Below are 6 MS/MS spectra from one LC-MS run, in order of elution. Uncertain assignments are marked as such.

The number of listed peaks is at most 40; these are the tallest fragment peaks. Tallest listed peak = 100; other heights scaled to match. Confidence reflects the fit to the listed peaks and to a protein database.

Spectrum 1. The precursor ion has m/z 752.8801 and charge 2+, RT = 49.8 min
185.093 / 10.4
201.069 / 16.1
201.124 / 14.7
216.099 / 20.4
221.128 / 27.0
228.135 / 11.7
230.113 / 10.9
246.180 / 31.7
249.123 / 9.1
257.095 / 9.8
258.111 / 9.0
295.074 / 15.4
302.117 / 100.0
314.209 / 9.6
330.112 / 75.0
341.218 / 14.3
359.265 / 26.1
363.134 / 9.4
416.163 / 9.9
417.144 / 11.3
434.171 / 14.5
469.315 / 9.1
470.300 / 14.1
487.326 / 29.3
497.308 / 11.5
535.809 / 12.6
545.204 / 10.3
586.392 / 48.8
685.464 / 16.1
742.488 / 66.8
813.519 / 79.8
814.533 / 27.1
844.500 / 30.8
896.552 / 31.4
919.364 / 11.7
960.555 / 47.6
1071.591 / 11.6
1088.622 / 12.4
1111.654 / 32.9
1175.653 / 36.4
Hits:
1. TC[+125.0477]SQM[+15.9949]AGVVQLVK, probability 90%
Assignments: {"246.180": "y2", "359.265": "y3", "487.326": "y4", "586.392": "y5", "685.464": "y6", "742.488": "y7", "813.519": "y8", "960.555": "y9", "1088.622": "y10", "1175.653": "y11", "330.112": "b2", "417.144": "b3", "545.204": "b4", "919.364": "b8", "469.315": "y4-H2O", "470.300": "y4-NH3", "896.552": "y9-CH4SO", "1071.591": "y10-NH3", "1111.654": "y11-CH4SO", "302.117": "a2", "216.099": "int SQ", "228.135": "int VQ", "341.218": "int VQL", "363.134": "int SQM[+15.9949]", "434.171": "int SQM[+15.9949]A"}

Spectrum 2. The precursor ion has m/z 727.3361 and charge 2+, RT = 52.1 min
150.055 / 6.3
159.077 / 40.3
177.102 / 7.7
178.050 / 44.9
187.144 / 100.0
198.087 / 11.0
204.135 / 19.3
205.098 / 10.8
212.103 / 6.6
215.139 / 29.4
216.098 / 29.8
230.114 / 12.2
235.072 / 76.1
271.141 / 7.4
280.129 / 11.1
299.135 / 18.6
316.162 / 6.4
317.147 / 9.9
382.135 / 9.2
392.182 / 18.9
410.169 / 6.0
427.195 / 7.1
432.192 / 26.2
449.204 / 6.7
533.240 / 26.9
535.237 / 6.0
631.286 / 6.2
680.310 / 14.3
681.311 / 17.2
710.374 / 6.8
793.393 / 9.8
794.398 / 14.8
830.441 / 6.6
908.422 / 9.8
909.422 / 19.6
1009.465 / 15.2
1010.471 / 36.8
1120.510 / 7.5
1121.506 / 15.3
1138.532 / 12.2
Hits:
1. TGGTQTDLFTC[+125.0477]GK, probability 90%
Assignments: {"204.135": "y2", "432.192": "y3", "533.240": "y4", "680.310": "y5", "793.393": "y6", "908.422": "y7", "1009.465": "y8", "159.077": "b2", "216.098": "b3", "317.147": "b4", "1120.510": "y9-NH3", "198.087": "b3-H2O", "299.135": "b4-H2O", "427.195": "b5-H2O"}

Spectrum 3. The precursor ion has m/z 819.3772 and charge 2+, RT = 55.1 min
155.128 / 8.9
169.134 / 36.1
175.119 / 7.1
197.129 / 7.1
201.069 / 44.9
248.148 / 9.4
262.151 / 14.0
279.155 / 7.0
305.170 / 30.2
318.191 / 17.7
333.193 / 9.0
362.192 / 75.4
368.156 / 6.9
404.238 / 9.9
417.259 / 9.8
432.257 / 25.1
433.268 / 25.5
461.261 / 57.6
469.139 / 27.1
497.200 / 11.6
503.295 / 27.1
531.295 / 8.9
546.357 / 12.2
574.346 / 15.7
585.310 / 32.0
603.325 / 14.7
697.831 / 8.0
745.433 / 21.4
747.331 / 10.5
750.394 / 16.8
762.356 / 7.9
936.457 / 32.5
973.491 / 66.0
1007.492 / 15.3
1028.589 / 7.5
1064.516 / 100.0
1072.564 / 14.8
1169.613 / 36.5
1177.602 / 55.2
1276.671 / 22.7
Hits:
1. [-17.0265]-QEC[+125.0477]PVC[+125.0477]K[+114.0429]AGISR, probability 90%
Assignments: {"175.119": "y1", "262.151": "y2", "432.257": "y4", "503.295": "y5", "745.433": "y6", "973.491": "y7", "1072.564": "y8", "1169.613": "y9", "585.310": "y9++", "469.139": "b3"}

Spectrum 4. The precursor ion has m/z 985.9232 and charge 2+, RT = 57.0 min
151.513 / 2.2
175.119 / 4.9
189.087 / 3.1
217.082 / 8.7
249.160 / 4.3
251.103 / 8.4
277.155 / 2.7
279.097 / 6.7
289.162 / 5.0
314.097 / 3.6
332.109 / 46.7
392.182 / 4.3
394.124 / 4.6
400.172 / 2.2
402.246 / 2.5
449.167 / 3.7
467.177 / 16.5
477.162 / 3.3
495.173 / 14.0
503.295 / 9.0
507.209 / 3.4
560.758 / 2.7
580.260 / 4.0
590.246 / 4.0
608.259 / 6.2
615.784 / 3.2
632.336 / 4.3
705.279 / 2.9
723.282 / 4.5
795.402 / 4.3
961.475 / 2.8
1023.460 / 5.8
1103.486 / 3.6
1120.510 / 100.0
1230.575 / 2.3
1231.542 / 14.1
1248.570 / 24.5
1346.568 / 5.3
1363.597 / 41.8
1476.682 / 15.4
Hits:
1. TDDYLDQPC[+125.0477]YETINR, probability 90%
Assignments: {"175.119": "y1", "289.162": "y2", "402.246": "y3", "503.295": "y4", "632.336": "y5", "795.402": "y6", "1023.460": "y7", "1120.510": "y8", "560.758": "y8++", "1248.570": "y9", "1363.597": "y10", "1476.682": "y11", "217.082": "b2", "332.109": "b3", "495.173": "b4", "608.259": "b5", "723.282": "b6", "1103.486": "y8-NH3", "1231.542": "y9-NH3", "615.784": "y9-H2O++", "1346.568": "y10-NH3", "314.097": "b3-H2O", "477.162": "b4-H2O", "590.246": "b5-H2O", "705.279": "b6-H2O", "189.087": "a2", "467.177": "a4", "580.260": "a5", "249.160": "int YL-CO", "251.103": "int DY-CO", "277.155": "int YL", "279.097": "int DY", "392.182": "int DYL", "394.124": "int DDY", "507.209": "int DDYL"}

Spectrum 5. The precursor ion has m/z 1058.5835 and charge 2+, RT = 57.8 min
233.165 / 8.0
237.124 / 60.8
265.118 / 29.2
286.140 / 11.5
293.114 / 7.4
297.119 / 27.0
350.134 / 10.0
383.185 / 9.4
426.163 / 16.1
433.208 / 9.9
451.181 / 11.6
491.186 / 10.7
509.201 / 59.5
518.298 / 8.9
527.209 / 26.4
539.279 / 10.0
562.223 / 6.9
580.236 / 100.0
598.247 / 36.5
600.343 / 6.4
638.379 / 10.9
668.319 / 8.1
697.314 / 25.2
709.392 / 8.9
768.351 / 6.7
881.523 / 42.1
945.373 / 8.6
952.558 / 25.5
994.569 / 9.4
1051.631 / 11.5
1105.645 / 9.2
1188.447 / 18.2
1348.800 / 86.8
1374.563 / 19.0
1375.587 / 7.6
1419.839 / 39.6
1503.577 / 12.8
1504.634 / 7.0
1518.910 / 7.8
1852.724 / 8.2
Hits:
1. [-17.0265]-QGQETAVAPSLVAPALNKPK[+114.0429], probability 50%
2. [-17.0265]-QGQETAVAPSLVAPALNK[+114.0429]PK, probability 40%
Assignments (best match): {"600.343": "y4", "881.523": "y7", "952.558": "y8", "1051.631": "y9", "1348.800": "y12", "1419.839": "y13", "1518.910": "y14", "297.119": "b3", "426.163": "b4", "527.209": "b5", "598.247": "b6", "697.314": "b7", "768.351": "b8", "509.201": "b5-H2O", "580.236": "b6-H2O"}

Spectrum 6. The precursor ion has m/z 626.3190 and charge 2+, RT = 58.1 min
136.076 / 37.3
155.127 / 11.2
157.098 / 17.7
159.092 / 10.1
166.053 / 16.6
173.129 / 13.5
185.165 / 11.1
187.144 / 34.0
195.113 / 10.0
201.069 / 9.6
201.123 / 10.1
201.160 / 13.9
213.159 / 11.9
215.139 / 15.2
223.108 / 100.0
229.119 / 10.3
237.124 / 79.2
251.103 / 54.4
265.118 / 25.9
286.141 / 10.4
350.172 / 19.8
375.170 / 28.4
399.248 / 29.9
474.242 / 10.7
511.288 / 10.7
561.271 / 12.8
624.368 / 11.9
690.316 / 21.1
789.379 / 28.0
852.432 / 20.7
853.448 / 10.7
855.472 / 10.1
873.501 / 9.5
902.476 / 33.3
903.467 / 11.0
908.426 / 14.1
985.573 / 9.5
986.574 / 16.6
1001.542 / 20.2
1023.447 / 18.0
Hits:
1. SYVLVESVC[+125.0477]K, probability 90%
Assignments: {"375.170": "y2", "474.242": "y3", "561.271": "y4", "690.316": "y5", "789.379": "y6", "902.476": "y7", "1001.542": "y8", "251.103": "b2", "350.172": "b3", "223.108": "a2", "185.165": "int VL-CO", "201.123": "int VE-CO", "213.159": "int VL", "229.119": "int VE", "136.076": "imm Y"}

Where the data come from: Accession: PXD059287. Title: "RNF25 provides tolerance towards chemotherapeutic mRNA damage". Taxonomy: Homo sapiens. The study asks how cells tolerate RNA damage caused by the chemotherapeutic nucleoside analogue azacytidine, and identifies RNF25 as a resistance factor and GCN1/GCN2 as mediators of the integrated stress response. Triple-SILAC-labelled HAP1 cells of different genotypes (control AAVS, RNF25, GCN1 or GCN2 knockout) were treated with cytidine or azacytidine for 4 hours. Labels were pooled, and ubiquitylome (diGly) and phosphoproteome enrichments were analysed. Sample details: strain: HAP1; material: cells; dose: 5 µM; time: 4 hours; extract: diGly (ubiquitin remnant) peptide enrichment. Cleaved with trypsin. Setup: Q Exactive Plus, HCD.